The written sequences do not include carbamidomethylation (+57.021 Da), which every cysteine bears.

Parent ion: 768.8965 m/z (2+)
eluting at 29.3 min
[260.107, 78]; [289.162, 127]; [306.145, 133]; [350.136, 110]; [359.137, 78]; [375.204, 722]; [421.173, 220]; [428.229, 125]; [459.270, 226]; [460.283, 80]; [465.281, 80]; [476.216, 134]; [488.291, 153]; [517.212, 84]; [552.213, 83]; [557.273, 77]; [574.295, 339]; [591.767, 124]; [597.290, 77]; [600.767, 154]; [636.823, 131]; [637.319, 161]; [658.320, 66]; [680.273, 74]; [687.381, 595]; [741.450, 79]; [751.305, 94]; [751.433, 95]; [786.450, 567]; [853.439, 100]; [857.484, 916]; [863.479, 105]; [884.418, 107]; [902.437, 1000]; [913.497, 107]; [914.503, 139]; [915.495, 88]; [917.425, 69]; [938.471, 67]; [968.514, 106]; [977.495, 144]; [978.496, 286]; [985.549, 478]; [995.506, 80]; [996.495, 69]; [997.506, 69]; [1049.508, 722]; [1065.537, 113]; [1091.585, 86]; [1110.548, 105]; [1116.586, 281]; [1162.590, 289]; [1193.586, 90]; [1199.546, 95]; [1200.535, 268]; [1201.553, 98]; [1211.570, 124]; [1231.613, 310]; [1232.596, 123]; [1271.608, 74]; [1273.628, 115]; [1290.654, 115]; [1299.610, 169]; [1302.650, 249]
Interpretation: FVQIFPFTEHSGK [firm, 99%]
Modifications: none | Elemental formula: C74H105N17O19 | Theoretical neutral mass: 1535.7773 Da | Cleavages seen: 7 of 12 | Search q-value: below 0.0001 | Precursor neutral mass: 1535.778 Da
Peak labels:
[260.107, 78] <n/a>; [289.162, 127] <n/a>; [306.145, 133] <n/a>; [350.136, 110] <n/a>; [359.137, 78] <n/a>; [375.204, 722] <b3>; [421.173, 220] <n/a>; [428.229, 125] <y4>; [459.270, 226] <n/a>; [460.283, 80] <n/a>; [465.281, 80] <n/a>; [476.216, 134] <n/a>; [488.291, 153] <b4>; [517.212, 84] <n/a>; [552.213, 83] <n/a>; [557.273, 77] <y5>; [574.295, 339] <n/a>; [591.767, 124] <n/a>; [597.290, 77] <n/a>; [600.767, 154] <n/a>; [636.823, 131] <y11-H2O++>; [637.319, 161] <y11-NH3++>; [658.320, 66] <y6>; [680.273, 74] <n/a>; [687.381, 595] <n/a>; [741.450, 79] <n/a>; [751.305, 94] <n/a>; [751.433, 95] <n/a>; [786.450, 567] <n/a>; [853.439, 100] <n/a>; [857.484, 916] <n/a>; [863.479, 105] <n/a>; [884.418, 107] <y8-H2O>; [902.437, 1000] <y8>; [913.497, 107] <n/a>; [914.503, 139] <n/a>; [915.495, 88] <n/a>; [917.425, 69] <n/a>; [938.471, 67] <n/a>; [968.514, 106] <n/a>; [977.495, 144] <n/a>; [978.496, 286] <n/a>; [985.549, 478] <n/a>; [995.506, 80] <n/a>; [996.495, 69] <n/a>; [997.506, 69] <n/a>; [1049.508, 722] <y9>; [1065.537, 113] <n/a>; [1091.585, 86] <n/a>; [1110.548, 105] <n/a>; [1116.586, 281] <n/a>; [1162.590, 289] <y10>; [1193.586, 90] <n/a>; [1199.546, 95] <n/a>; [1200.535, 268] <n/a>; [1201.553, 98] <n/a>; [1211.570, 124] <n/a>; [1231.613, 310] <n/a>; [1232.596, 123] <n/a>; [1271.608, 74] <n/a>; [1273.628, 115] <y11-NH3>; [1290.654, 115] <y11>; [1299.610, 169] <n/a>; [1302.650, 249] <n/a>

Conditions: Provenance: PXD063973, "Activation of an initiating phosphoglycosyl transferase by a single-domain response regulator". Derived from Myxococcus xanthus DK 1622. The digesting enzyme was trypsin. Measured on Orbitrap Exploris 480 (HCD).